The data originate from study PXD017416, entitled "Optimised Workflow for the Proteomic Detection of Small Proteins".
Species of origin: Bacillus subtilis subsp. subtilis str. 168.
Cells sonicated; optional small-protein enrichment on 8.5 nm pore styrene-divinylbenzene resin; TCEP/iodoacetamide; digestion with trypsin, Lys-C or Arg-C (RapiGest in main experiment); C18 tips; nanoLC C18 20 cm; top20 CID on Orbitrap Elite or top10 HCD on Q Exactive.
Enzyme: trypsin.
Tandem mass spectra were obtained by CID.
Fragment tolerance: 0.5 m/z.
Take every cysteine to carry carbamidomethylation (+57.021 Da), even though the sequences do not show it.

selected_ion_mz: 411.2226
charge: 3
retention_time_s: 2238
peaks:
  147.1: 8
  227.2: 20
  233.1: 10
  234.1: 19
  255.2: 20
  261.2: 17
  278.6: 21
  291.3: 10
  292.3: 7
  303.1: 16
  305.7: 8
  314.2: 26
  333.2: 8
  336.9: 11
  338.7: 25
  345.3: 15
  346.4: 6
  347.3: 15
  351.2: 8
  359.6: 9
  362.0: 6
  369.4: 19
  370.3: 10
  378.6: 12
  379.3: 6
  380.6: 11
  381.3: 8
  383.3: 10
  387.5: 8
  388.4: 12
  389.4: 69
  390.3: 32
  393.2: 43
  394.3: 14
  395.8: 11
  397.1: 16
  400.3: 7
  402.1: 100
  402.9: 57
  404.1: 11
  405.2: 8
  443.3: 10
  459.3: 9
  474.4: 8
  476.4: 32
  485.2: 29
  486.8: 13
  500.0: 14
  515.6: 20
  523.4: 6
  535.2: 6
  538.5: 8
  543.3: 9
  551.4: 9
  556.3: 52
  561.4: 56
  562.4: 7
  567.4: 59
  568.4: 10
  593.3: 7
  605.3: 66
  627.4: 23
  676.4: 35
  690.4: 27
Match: KLQDAAEELSK
Confidence: 0.99
Theoretical neutral mass: 1230.6456 Da | Precursor error: +0.3 ppm | Intensity explained: 32% | Bond coverage: 7 of 10 | Measured neutral mass: 1230.646 Da
Fragment assignments: y1 at 147.1; y2 at 234.1; b5++ at 278.6; y5++ at 303.1; b6++ at 314.2; y6++ at 338.7; y3 at 347.3; b8++ at 443.3; y4 at 476.4; b4 at 485.2; b9++ at 500.0; b10++ or y10-H2O++ at 543.3; b5 at 556.3; y5 at 605.3; b6 at 627.4; y6 at 676.4